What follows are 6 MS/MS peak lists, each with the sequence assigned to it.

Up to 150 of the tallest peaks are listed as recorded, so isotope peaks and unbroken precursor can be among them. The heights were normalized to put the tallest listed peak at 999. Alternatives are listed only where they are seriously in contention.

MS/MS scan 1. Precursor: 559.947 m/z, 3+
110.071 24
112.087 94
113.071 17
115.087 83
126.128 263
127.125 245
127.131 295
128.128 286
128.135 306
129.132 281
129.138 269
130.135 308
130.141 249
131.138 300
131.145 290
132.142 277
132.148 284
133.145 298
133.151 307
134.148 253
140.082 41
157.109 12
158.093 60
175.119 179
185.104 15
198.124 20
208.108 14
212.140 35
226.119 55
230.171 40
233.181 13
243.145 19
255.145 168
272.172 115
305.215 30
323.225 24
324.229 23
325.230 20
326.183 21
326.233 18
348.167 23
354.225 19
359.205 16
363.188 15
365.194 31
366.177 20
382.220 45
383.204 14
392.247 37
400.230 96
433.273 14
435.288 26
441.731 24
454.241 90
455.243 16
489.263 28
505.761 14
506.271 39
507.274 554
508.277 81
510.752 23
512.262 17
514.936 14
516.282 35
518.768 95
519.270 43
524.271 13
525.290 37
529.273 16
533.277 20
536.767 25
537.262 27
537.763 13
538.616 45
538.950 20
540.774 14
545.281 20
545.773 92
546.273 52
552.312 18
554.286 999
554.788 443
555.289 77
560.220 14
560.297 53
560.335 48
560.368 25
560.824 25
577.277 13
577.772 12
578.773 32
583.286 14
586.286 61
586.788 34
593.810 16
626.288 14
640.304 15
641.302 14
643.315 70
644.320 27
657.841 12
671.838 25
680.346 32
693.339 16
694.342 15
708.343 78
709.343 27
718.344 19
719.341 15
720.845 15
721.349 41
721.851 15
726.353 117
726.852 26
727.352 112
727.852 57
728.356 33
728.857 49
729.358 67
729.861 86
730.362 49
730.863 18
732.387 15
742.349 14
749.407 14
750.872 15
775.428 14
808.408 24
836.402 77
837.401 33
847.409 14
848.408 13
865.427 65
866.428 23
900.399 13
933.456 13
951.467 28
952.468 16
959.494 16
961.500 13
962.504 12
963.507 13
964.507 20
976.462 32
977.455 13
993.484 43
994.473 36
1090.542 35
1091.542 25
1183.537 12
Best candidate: (tmtpro)-SDPQRM(ox)NEQPR [99%]
PTMs: a TMTpro tag on the N-terminus and oxidation on M6; Molecular formula: C61[13C]7H113N21[15N]2O24S; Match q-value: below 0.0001; Order taken from the database: P3-Q4, R5-M6
What each peak is: 112.087 [imm. R-NH3], 126.128 [tag reporter], 127.125 [tag reporter], 127.131 [tag reporter], 128.128 [tag reporter], 128.135 [tag reporter], 129.132 [tag reporter], 129.138 [tag reporter], 130.135 [tag reporter], 130.141 [tag reporter], 131.138 [tag reporter], 131.145 [tag reporter], 132.142 [tag reporter], 132.148 [tag reporter], 133.145 [tag reporter], 133.151 [tag reporter], 134.148 [tag reporter], 157.109 [y1-H2O], 158.093 [y1-NH3], 175.119 [y1], 255.145 [y2-NH3], 272.172 [y2], 305.215 [whole tag], 382.220 [y3-H2O], 383.204 [y3-NH3], 392.247 [b1], 400.230 [y3], 489.263 [b2-H2O], 507.274 [b2], 508.277 [b2 M+1], 529.273 [y4], 538.616 [prec-CH4SO+++], 538.950 [prec-CH4SO+++ M+1], 554.286 [y9-CH4SO++], 554.788 [y9-CH4SO++ M+1], 555.289 [y9-CH4SO++ M+2], 577.277 [y9-H2O++], 586.286 [y9++], 586.788 [y9++ M+1], 626.288 [y5-NH3], 643.315 [y5], 644.320 [y5 M+1], 726.353 [y6-CH4SO], 727.352 [y6-CH4SO M+1], 728.356 [y6-CH4SO M+2], 732.387 [b4]

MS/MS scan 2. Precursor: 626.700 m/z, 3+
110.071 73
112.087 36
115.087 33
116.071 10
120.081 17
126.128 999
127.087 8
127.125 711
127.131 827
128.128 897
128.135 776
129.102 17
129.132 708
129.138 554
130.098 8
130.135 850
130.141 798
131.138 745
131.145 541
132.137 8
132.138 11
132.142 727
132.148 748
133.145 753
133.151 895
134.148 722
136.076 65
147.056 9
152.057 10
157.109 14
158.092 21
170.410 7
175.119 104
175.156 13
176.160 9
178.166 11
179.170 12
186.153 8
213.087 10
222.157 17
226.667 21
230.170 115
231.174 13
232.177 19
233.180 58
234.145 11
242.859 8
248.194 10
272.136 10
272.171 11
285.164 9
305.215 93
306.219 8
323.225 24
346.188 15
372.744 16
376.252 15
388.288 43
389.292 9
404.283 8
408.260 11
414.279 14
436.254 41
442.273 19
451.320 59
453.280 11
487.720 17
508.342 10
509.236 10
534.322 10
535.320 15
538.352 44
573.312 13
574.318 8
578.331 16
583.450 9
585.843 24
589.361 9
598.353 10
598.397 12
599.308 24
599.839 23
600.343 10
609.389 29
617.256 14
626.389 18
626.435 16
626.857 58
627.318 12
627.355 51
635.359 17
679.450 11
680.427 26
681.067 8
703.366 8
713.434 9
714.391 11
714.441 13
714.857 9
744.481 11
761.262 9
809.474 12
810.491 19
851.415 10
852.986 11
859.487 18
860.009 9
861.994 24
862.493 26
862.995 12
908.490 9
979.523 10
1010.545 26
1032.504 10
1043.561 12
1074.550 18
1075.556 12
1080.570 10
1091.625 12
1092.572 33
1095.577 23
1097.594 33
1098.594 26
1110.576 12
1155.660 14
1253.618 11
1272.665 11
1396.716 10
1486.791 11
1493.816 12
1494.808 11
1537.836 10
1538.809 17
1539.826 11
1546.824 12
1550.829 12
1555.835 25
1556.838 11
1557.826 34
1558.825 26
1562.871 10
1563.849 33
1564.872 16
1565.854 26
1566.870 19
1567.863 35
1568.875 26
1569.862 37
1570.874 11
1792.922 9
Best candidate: (tmtpro)-MK(tmtpro)SNEAASK(tmtpro) [90%]
PTMs: a TMTpro tag on the N-terminus, a TMTpro tag on K2 and a TMTpro tag on K9; Molecular formula: C62[13C]21H143N15[15N]6O24S; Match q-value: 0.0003; Order taken from the database: S3-N4
What each peak is: 126.128 [tag reporter], 127.125 [tag reporter], 127.131 [tag reporter], 128.128 [tag reporter], 128.135 [tag reporter], 129.132 [tag reporter], 129.138 [tag reporter], 130.135 [tag reporter], 130.141 [tag reporter], 131.138 [tag reporter], 131.145 [tag reporter], 132.137 [tag reporter], 132.138 [tag reporter], 132.142 [tag reporter], 132.148 [tag reporter], 133.145 [tag reporter], 133.151 [tag reporter], 134.148 [tag reporter], 305.215 [whole tag], 306.219 [whole tag M+1], 408.260 [a1], 436.254 [b1], 451.320 [y1], 535.320 [b4++], 538.352 [y2], 599.839 [b5++], 600.343 [b5++ M+1], 609.389 [y3], 635.359 [b6++], 680.427 [y4], 714.391 [b8++], 809.474 [y5], 1010.545 [y7]

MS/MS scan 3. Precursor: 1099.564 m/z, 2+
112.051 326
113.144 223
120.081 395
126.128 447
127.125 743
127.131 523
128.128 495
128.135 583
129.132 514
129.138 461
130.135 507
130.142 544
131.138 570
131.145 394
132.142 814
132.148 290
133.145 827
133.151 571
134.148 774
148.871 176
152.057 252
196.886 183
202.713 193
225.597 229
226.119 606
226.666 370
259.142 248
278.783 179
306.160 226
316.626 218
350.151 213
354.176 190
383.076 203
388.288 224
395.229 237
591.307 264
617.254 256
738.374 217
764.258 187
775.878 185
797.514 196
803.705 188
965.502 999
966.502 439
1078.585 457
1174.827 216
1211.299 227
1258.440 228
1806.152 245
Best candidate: (tmtpro)-DGNFLNIPQQSQSWFL [90%]
PTMs: a TMTpro tag on the N-terminus; Molecular formula: C95[13C]7H149N23[15N]2O29; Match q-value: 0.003; Order taken from the database: D1-N3, L5-N6, P8-L16
What each peak is: 120.081 [imm. F], 126.128 [tag reporter], 127.125 [tag reporter], 127.131 [tag reporter], 128.128 [tag reporter], 128.135 [tag reporter], 129.132 [tag reporter], 129.138 [tag reporter], 130.135 [tag reporter], 130.142 [tag reporter], 131.138 [tag reporter], 131.145 [tag reporter], 132.142 [tag reporter], 132.148 [tag reporter], 133.145 [tag reporter], 133.151 [tag reporter], 134.148 [tag reporter], 354.176 [int(PQQ)], 591.307 [b3], 738.374 [b4], 965.502 [b6], 966.502 [b6 M+1], 1078.585 [b7]

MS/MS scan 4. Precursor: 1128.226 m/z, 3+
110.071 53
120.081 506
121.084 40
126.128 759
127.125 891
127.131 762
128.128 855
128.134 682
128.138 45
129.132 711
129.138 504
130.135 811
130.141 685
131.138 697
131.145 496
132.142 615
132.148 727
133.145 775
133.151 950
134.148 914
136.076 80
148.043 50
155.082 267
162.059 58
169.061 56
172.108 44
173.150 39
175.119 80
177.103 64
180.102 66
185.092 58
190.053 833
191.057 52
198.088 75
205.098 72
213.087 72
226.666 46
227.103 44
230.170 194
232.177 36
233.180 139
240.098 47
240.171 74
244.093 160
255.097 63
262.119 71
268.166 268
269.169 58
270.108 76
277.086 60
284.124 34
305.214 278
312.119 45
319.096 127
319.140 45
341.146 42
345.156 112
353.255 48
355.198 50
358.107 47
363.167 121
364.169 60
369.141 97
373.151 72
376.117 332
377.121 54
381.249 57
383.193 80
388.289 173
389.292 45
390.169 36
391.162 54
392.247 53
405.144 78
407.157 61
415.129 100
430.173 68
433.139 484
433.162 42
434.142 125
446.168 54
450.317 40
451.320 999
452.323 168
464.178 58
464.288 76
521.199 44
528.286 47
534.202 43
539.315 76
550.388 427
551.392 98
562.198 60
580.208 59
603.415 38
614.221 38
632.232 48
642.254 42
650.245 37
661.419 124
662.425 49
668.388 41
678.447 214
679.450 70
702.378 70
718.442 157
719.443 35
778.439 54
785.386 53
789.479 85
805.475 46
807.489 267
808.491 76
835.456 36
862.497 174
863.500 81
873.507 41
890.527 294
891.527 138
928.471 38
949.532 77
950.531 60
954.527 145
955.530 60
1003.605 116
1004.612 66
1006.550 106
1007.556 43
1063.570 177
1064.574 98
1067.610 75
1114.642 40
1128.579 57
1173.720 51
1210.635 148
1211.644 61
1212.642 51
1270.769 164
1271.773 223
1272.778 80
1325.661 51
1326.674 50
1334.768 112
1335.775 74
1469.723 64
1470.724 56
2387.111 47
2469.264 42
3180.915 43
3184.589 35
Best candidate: (ac)-M(ox)EGGFGSDFGGSGSGK(tmtpro)LDPGLIM(ox)EQVK(tmtpro) [90%]
PTMs: acetylation on the N-terminus, oxidation on M1, a TMTpro tag on K16, oxidation on M23 and a TMTpro tag on K27; Molecular formula: C134[13C]14H234N32[15N]4O49S2; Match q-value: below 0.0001; Order taken from the database: G6-D18, P19-L21
What each peak is: 120.081 [imm. F], 121.084 [imm. F M+1], 126.128 [tag reporter], 127.125 [tag reporter], 127.131 [tag reporter], 128.128 [tag reporter], 128.134 [tag reporter], 128.138 [tag reporter], 129.132 [tag reporter], 129.138 [tag reporter], 130.135 [tag reporter], 130.141 [tag reporter], 131.138 [tag reporter], 131.145 [tag reporter], 132.142 [tag reporter], 132.148 [tag reporter], 133.145 [tag reporter], 133.151 [tag reporter], 134.148 [tag reporter], 155.082 [int(PG)], 162.059 [a1], 177.103 [int(GF-CO)], 185.092 [int(DP-CO)], 190.053 [b1], 191.057 [b1 M+1], 205.098 [int(GF)], 213.087 [int(DP)], 244.093 [int(EGG)], 255.097 [b2-CH4SO], 262.119 [int(GGF)], 268.166 [int(PGL)], 269.169 [int(PGL) M+1], 270.108 [int(DPG)], 277.086 [int(M(ox)E)], 305.214 [whole tag], 312.119 [b3-CH4SO], 319.096 [b2], 319.140 [int(GGFG)], 358.107 [b3-H2O], 369.141 [b4-CH4SO], 376.117 [b3], 377.121 [b3 M+1], 381.249 [int(PGLI)], 383.193 [int(LDPG)], 390.169 [int(IM(ox)E)], 391.162 [int(EGGF)], 405.144 [a4], 407.157 [int(FGSD)], 415.129 [b4-H2O], 433.139 [b4], 434.142 [b4 M+1], 451.320 [y1], 452.323 [y1 M+1], 528.286 [int(PGLIM(ox))], 550.388 [y2], 551.392 [y2 M+1], 562.198 [b5-H2O], 580.208 [b5], 603.415 [int(GK(tmtpro)L)], 661.419 [y3-NH3], 662.425 [y3-NH3 M+1], 678.447 [y3], 679.450 [y3 M+1], 718.442 [int(GK(tmtpro)LD)], 719.443 [int(GK(tmtpro)LD) M+1], 789.479 [y4-H2O], 807.489 [y4], 808.491 [y4 M+1], 890.527 [y5-CH4SO], 891.527 [y5-CH4SO M+1], 954.527 [y5], 955.530 [y5 M+1], 1003.605 [y6-CH4SO], 1004.612 [y6-CH4SO M+1], 1067.610 [y6], 1173.720 [y8-CH4SO], 1270.769 [y9-CH4SO], 1271.773 [y9-CH4SO M+1], 1272.778 [y9-CH4SO M+2], 1334.768 [y9], 1335.775 [y9 M+1]

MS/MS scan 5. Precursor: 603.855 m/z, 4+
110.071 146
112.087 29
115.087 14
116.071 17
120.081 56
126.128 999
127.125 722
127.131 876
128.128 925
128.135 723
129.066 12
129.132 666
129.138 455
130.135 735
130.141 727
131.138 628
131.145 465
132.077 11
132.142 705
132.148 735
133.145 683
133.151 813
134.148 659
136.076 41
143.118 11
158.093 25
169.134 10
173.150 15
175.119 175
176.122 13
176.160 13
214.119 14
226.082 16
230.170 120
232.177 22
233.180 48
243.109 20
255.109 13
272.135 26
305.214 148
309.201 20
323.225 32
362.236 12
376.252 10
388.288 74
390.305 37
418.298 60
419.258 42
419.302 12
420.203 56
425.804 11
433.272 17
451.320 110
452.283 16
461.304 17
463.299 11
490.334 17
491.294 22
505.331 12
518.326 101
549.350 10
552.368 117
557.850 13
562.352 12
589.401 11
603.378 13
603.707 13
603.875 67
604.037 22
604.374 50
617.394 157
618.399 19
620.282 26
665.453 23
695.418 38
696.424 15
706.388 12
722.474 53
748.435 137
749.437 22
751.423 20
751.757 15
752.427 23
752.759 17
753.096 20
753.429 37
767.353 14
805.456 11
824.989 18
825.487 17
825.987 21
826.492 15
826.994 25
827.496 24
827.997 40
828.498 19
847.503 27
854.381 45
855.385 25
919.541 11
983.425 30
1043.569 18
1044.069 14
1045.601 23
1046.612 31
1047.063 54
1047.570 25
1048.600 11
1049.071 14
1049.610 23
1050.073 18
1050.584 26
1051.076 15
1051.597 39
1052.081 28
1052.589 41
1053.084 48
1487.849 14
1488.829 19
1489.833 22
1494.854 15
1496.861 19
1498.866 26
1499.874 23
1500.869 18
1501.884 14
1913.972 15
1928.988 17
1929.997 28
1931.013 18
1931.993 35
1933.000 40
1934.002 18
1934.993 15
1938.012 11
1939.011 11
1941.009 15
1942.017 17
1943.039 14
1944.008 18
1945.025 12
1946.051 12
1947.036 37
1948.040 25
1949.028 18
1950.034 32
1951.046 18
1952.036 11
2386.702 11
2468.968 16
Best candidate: (tmtpro)-IK(tmtpro)FK(tmtpro)ESFAEMNR [99%]
PTMs: a TMTpro tag on the N-terminus, a TMTpro tag on K2 and a TMTpro tag on K4; Molecular formula: C91[13C]21H181N21[15N]6O28S; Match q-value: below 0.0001; Order taken from the database: F3-K4, A8-E9, M10-N11
What each peak is: 112.087 [imm. R-NH3], 120.081 [imm. F], 126.128 [tag reporter], 127.125 [tag reporter], 127.131 [tag reporter], 128.128 [tag reporter], 128.135 [tag reporter], 129.132 [tag reporter], 129.138 [tag reporter], 130.135 [tag reporter], 130.141 [tag reporter], 131.138 [tag reporter], 131.145 [tag reporter], 132.142 [tag reporter], 132.148 [tag reporter], 133.145 [tag reporter], 133.151 [tag reporter], 134.148 [tag reporter], 158.093 [y1-NH3], 175.119 [y1], 176.122 [y1 M+1], 272.135 [y2-NH3], 305.214 [whole tag], 390.305 [a1], 418.298 [b1], 419.302 [b1 M+1], 420.203 [y3], 425.804 [b2++], 490.334 [b3-H2O++], 549.350 [b6+++], 620.282 [y5], 767.353 [y6], 854.381 [y7], 855.385 [y7 M+1], 983.425 [y8]

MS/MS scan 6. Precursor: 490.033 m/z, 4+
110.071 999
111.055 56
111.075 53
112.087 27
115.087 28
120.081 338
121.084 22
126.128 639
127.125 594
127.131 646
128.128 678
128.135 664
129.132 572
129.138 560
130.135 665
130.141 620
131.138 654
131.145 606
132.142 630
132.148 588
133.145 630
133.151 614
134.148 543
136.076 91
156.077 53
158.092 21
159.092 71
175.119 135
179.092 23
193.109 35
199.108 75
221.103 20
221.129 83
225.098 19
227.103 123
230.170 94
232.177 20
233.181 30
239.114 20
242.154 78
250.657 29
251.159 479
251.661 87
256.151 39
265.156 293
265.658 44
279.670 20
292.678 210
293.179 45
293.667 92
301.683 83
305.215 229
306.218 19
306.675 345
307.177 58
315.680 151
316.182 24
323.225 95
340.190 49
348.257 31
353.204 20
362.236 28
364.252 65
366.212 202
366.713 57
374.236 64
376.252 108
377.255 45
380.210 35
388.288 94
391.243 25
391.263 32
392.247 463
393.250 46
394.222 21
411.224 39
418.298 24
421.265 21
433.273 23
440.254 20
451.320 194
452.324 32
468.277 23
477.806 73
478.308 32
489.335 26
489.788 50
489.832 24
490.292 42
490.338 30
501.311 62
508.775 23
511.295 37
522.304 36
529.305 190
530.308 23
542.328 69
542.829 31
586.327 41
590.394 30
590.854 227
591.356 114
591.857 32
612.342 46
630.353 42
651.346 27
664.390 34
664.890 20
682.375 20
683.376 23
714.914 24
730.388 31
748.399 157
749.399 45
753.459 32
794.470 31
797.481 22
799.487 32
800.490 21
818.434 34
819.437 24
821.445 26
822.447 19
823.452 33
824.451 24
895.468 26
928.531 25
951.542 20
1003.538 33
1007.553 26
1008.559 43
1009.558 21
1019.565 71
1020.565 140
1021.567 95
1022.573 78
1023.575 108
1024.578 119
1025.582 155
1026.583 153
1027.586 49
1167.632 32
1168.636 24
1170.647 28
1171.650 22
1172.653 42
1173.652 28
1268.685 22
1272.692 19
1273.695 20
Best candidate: (tmtpro)-SHTFPELAYRK(tmtpro) [99%]
PTMs: a TMTpro tag on the N-terminus and a TMTpro tag on K11; Molecular formula: C78[13C]14H143N19[15N]4O23; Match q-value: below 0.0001; Order taken from the database: A8-R10
What each peak is: 110.071 [imm. H], 111.075 [imm. H M+1], 112.087 [imm. R-NH3], 120.081 [imm. F], 121.084 [imm. F M+1], 126.128 [tag reporter], 127.125 [tag reporter], 127.131 [tag reporter], 128.128 [tag reporter], 128.135 [tag reporter], 129.132 [tag reporter], 129.138 [tag reporter], 130.135 [tag reporter], 130.141 [tag reporter], 131.138 [tag reporter], 131.145 [tag reporter], 132.142 [tag reporter], 132.148 [tag reporter], 133.145 [tag reporter], 133.151 [tag reporter], 134.148 [tag reporter], 136.076 [imm. Y], 199.108 [int(PE-CO)], 221.103 [int(HT-H2O)], 227.103 [int(PE)], 239.114 [int(HT)], 256.151 [b2-H2O++], 265.156 [b2++], 265.658 [b2++ M+1], 305.215 [whole tag], 306.218 [whole tag M+1], 306.675 [b3-H2O++], 307.177 [b3-H2O++ M+1], 315.680 [b3++], 316.182 [b3++ M+1], 340.190 [int(PEL)], 364.252 [a1], 380.210 [b4-H2O++], 392.247 [b1], 393.250 [b1 M+1], 411.224 [int(PELA)], 421.265 [y4++], 451.320 [y1], 452.324 [y1 M+1], 477.806 [y5++], 478.308 [y5++ M+1], 501.311 [a2], 511.295 [b2-H2O], 529.305 [b2], 530.308 [b2 M+1], 542.328 [y6++], 542.829 [y6++ M+1], 590.394 [y2-NH3], 590.854 [y7++], 591.356 [y7++ M+1], 591.857 [y7++ M+2], 612.342 [b3-H2O], 630.353 [b3], 664.390 [y8++], 664.890 [y8++ M+1], 714.914 [y9++], 730.388 [int(PELAYR)], 753.459 [y3-NH3]

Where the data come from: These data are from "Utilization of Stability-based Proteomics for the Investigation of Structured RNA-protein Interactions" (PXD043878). The sample comes from Homo sapiens. Sample details: strain: LNCaP; material: nuclear lysate. The peptides come from proteins digested with trypsin. Data were collected with HCD fragmentation on Orbitrap Exploris 480.